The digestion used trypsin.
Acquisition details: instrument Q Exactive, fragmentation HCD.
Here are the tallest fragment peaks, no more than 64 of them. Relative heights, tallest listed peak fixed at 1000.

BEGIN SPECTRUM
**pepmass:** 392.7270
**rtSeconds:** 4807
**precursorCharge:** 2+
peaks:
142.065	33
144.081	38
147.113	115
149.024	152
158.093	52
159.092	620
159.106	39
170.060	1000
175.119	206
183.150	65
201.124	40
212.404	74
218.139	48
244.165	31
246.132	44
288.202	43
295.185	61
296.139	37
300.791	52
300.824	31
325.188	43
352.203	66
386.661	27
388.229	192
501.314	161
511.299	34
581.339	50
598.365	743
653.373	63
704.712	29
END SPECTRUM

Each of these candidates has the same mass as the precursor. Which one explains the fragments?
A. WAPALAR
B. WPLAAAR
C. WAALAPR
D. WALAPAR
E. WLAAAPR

B
b and y ions matched to peaks: 2 for A, 4 for B, 2 for C, 2 for D and 2 for E.

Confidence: 0.95
Ion assignments:
175.119: y1+
388.229: y4+
501.314: y5+
598.365: y6+
158.093: y1-NH3+
581.339: y6-NH3+
159.092: W immonium